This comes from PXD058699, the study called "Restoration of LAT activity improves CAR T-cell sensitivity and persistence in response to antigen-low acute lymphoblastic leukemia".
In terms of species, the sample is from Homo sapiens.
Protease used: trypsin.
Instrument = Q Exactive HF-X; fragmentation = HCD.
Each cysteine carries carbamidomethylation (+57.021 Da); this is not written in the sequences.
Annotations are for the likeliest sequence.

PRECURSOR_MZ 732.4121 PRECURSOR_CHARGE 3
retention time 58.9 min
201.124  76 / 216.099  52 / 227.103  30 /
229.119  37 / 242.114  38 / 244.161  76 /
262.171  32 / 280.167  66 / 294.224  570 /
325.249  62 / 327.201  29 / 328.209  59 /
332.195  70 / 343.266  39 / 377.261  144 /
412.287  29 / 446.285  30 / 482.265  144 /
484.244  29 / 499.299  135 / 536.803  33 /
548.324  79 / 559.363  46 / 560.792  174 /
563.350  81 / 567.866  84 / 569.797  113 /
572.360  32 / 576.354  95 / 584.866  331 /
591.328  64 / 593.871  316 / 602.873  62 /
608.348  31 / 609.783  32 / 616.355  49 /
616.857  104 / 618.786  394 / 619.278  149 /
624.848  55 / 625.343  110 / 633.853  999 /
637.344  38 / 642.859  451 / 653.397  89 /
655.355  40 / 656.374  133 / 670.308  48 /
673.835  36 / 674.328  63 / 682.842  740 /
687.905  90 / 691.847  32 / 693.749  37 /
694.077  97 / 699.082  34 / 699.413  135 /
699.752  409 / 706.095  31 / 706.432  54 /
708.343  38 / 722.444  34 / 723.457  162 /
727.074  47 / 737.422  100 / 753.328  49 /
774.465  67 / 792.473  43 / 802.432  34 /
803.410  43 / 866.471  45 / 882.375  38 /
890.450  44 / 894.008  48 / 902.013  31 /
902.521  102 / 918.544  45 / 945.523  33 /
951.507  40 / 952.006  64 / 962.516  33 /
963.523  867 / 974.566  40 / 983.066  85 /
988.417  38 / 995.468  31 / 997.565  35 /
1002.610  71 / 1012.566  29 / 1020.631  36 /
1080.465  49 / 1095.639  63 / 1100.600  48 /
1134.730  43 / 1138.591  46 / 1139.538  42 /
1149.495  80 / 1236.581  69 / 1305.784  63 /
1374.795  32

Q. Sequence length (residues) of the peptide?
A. 18 residues.

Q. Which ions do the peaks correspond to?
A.
mz,ion
963.523,y8
294.224,y2
699.752,p-H3PO4³⁺
723.457,b6
482.265,y8²⁺
656.374,b11-H2O²⁺
616.857,b10²⁺
902.521,b16-H3PO4²⁺
737.422,y6
687.905,y12-H3PO4²⁺
653.397,y11²⁺
983.066,y17-H3PO4²⁺
567.866,b10-H3PO4²⁺
548.324,y9²⁺
244.161,b2-H2O
1002.610,b9-H3PO4
591.328,b5
952.006,b16²⁺ isotope
1095.639,y9
1305.784,y11
706.432,b6-NH3
670.308,int PESQLD
1100.600,b9
918.544,y16-H3PO4²⁺
866.471,y7
890.450,b7
1134.730,b10-H3PO4
792.473,b7-H3PO4
951.507,b16²⁺
343.266,int PLK(+4.03)
945.523,y8-H2O
1374.795,y12-H3PO4
262.171,b2
608.348,b10-NH3²⁺

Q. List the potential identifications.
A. K(+4.03)EESLK(+4.03)S(+79.97)PLK(+4.03)PESQLDLR(+6.02)
P(correct): 99%